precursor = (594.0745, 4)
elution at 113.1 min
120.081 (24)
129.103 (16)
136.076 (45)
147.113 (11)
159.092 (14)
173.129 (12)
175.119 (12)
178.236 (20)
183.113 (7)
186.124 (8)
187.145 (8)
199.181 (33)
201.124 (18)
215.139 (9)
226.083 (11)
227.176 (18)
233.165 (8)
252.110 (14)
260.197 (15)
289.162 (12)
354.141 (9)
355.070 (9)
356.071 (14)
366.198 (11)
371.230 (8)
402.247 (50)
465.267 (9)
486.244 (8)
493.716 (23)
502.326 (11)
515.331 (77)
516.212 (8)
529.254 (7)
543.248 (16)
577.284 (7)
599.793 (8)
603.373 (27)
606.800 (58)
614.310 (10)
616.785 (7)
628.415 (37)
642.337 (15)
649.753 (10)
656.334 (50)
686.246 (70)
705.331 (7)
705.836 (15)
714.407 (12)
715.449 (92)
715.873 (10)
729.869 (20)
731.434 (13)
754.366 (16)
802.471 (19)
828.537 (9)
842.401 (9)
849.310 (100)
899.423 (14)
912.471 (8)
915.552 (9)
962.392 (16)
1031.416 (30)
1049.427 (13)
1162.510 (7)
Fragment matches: 147.113 y1, 260.197 y2, 502.326 y4, 603.373 y5, 731.434 y6, 802.471 y7, 915.552 y8, 227.176 b2, 912.471 b9, 606.800 b11^2+, 656.334 b12^2+, 729.869 b13^2+, 129.103 y1-H2O, 371.230 y3-H2O, 714.407 y6-NH3, 199.181 a2, 120.081 imm(F), 159.092 imm(W)
Candidate peptides:
1) LLAGPHEGHWNVFLAQTLELK, probability 0.99
Modifications: none
Error: +2.0 ppm
Intensity explained: 28%
From protein: Chordin-like protein 2 (CHRDL2, Q6WN34)
Position in protein: 398-418
Taxon: Homo sapiens

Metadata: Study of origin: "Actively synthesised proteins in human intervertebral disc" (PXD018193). The sample was obtained from Homo sapiens. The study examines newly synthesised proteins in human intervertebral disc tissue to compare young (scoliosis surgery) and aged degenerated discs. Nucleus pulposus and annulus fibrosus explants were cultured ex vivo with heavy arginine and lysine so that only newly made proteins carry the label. Conditions of this sample: material: nucleus pulposus; clinical group: adolescent idiopathic scoliosis (young, non-degenerated); treatment: ex vivo explant culture with heavy arginine and lysine in hypoxia (1% oxygen); time: 7 days; medium: arginine- and lysine-free alpha-MEM with 10% dialysed FBS, Arg6 and Lys4. Peptides were produced with trypsin as the protease. Acquisition: HCD on Orbitrap Fusion Lumos.